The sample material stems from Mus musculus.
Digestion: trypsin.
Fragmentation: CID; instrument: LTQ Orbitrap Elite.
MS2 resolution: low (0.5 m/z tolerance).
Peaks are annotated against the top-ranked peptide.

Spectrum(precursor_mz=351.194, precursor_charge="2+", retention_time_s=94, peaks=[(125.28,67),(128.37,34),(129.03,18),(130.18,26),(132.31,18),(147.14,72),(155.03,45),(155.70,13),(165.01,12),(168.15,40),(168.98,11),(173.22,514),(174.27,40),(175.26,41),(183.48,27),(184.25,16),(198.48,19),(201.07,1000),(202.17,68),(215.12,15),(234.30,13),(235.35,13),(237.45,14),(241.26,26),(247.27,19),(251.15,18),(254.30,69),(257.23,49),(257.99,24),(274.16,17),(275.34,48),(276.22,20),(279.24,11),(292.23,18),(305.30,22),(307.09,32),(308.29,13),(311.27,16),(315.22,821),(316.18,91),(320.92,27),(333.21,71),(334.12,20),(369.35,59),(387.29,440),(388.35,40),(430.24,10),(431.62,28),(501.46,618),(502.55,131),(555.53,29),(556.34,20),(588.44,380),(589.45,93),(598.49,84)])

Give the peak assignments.
y1 147.14 | y3 315.22 | y5 501.46 | y6 588.44 | b2 201.07 | b4 387.29 | b6 555.53 | y1-NH3 130.18 | b3-H2O 254.30 | b4-H2O 369.35 | a2 173.22 | b4 isotope 388.35 | y5 isotope 502.55 | y6 isotope 589.45

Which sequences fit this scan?
ISADPAK
Probability correct: 95%

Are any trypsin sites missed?
None were missed.

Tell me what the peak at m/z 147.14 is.
m/z 147.14 is due to y1, that is, the last residue (K), charge 1+.